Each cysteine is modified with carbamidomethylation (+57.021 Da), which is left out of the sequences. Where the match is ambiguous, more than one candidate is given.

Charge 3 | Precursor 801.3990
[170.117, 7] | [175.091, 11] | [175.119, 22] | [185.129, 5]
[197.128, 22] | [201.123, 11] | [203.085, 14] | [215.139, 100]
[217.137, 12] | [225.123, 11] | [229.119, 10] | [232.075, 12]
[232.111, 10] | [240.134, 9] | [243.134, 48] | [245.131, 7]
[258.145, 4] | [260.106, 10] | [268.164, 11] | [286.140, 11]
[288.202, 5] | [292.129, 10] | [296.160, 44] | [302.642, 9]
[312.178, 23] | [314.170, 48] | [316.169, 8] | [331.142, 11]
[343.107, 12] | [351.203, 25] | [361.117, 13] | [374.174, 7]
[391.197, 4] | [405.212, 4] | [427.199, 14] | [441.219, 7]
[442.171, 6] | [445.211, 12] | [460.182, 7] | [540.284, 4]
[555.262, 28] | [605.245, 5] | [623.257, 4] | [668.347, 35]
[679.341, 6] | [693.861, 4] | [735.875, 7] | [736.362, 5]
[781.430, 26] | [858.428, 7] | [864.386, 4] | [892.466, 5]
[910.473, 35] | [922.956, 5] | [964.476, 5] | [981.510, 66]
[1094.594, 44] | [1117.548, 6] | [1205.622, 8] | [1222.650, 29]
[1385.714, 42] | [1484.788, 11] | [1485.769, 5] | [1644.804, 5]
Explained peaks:
- int. AM-28, 175.091
- y1, 175.119
- int. IA, 185.129
- int. AM, 203.085
- a2, 215.139
- int. ML-28, 217.137
- b2-18, 225.123
- int. AC, 232.075
- int. CV-28, 232.111
- b2, 243.134
- int. ML, 245.131
- int. CV, 260.106
- int. YQ, 292.129
- b3-18, 296.160
- y2, 312.178
- b3, 314.170
- int. IAM, 316.169
- int. ACV, 331.142
- int. EAC-18, 343.107
- int. EAC, 361.117
- int. MLE, 374.174
- int. VYQ, 391.197
- int. YQL, 405.212
- b4-18, 427.199
- y3, 441.219
- b4, 445.211
- int. EACV, 460.182
- b5-18, 540.284
- y4, 555.262
- y5, 668.347
- y6, 781.430
- y14^2+, 858.428
- y7-18, 892.466
- y7, 910.473
- y15^2+, 922.956
- y8-17, 964.476
- y8, 981.510
- y9, 1094.594
- y10-17, 1205.622
- y10, 1222.650
- y11, 1385.714
- y12, 1484.788
- y13, 1644.804
Likeliest peptide: EIAMLEACVYQLAEILNEHR (99%)
Modified residues: only the fixed ones; Formula: C104H168N28O33S2; Explained intensity: 83%; Bond coverage: 18 of 19; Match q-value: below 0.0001; Species: Echinococcus multilocularis; Neutral mass: 2401.175 Da

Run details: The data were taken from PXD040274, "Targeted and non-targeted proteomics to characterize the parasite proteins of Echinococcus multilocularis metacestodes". Organism: Echinococcus multilocularis. Sample conditions: material: metacestode vesicle tissue; method: nanoLC C18, Q Exactive, data-dependent label-free. Enzyme: trypsin. Precursors were fragmented using HCD.